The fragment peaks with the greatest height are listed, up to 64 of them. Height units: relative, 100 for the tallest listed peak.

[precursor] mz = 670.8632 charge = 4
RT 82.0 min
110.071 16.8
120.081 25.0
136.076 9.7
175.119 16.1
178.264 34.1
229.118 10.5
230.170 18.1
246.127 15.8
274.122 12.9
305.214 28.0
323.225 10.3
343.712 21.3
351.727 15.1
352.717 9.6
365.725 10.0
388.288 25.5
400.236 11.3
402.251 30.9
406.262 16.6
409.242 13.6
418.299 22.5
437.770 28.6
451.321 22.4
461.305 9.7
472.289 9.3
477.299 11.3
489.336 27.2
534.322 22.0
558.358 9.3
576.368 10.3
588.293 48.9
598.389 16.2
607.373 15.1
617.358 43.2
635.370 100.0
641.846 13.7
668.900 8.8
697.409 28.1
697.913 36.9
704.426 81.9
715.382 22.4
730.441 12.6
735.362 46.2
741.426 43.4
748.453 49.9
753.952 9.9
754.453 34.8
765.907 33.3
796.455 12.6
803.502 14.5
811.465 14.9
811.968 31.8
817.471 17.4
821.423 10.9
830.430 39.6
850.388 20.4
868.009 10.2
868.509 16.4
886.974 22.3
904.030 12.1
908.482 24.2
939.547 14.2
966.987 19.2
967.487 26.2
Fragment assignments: 120.08 imm(F) | 175.12 y1 | 246.13 y4++ | 274.12 IC[Carbamidomethyl] internal | 305.21 whole tag | 406.26 b1 | 477.30 b2 | 534.32 b3 | 588.29 y5 | 607.37 a4 | 617.36 b4-H2O | 635.37 b4 | 641.85 y8++ | 715.38 y9++ | 730.44 b5-H2O | 735.36 y6 | 748.45 b5 | 765.91 y10++ | 796.46 TFK[TMTpro]D internal | 821.42 y11-H2O++ | 830.43 y11++ | 850.39 y7 | 886.97 y12++ | 908.48 b6 | 966.99 y13++ | 967.49 y13++ iso1
Interpretation: [TMTpro]-TAGTIC[Carbamidomethyl]LETFK[TMTpro]DFPQMGR 90%
PTMs: a TMTpro tag on the N-terminus, carbamidomethylation on C6 and a TMTpro tag on K11; Chemical formula: C106[13C]14H192N26[15N]4O34S2; Precursor error: +8.5 ppm; Intensity explained: 48%; Backbone bonds with an ion: 15 of 17; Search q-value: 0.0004; Precursor neutral mass: 2679.424 Da

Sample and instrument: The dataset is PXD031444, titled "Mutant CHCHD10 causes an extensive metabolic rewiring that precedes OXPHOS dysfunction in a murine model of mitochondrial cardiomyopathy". Species of origin: Mus musculus. Sample conditions: material: heart. Enzymatic digestion was performed using trypsin. Instrument: Orbitrap Fusion Lumos, HCD.